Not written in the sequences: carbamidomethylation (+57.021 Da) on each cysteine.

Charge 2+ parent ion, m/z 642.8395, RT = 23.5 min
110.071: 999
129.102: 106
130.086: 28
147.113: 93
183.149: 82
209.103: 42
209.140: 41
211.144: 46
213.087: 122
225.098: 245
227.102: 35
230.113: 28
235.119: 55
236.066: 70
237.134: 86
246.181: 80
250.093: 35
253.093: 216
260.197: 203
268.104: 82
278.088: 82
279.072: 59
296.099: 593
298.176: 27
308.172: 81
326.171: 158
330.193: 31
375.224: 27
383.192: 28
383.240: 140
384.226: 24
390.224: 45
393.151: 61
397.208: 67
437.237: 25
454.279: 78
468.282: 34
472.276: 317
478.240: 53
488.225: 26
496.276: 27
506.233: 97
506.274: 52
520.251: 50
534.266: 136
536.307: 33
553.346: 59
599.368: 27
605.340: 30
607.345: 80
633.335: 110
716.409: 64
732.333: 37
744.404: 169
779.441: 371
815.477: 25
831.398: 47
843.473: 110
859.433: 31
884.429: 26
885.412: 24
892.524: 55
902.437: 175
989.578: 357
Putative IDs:
1. (carb)-DHPLPEVAHVK (near certain, 99%)
Modifications: carbamylation on the N-terminus; Elemental formula: C57H89N17O17; Calculated mass: 1283.6622 Da; Precursor error: +1.7 ppm; Matched intensity: 70%; From protein: Cytochrome c oxidase subunit 4 isoform 1, mitochondrial (COX4I1, P13073); Location: 43-53; Protein's organism: Homo sapiens; Precursor neutral mass: 1283.664 Da; Order not shown by the fragments: D1-H2, P5-E6
Peak identities: {"110.071": "immonium H", "296.099": "b2", "779.441": "y7", "989.578": "y9", "902.437": "b8", "326.171": "internal PEV", "383.240": "y3", "534.266": "internal PEVAH", "633.335": "internal PEVAHV", "129.102": "y1-H2O", "506.233": "b4", "147.113": "y1", "237.134": "internal HV", "278.088": "b2-H2O", "183.149": "internal PL-CO", "268.104": "a2", "308.172": "internal VAH", "246.181": "y2", "607.345": "internal PLPEVA", "454.279": "y4", "397.208": "internal PEVA", "393.151": "b3", "553.346": "y5", "892.524": "y8", "235.119": "internal HP", "478.240": "a4", "520.251": "b9 2+", "831.398": "b7", "211.144": "internal PL", "390.224": "y7 2+", "209.103": "internal AH", "209.140": "internal HV-CO", "732.333": "b6", "227.102": "internal PE", "536.307": "internal PLPEV", "130.086": "y1-NH3", "488.225": "b4-H2O", "884.429": "b8-H2O", "437.237": "internal PLPE"}

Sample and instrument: Sample: Homo sapiens. The sample: clinical group: histologically normal; time: adult; material: esophagus; extract: basic reversed-phase peptide fractionation; method: basic reversed-phase fractionation, LTQ Orbitrap Velos; fraction: 15. The proteins had been digested by trypsin. Fragmentation was carried out by HCD.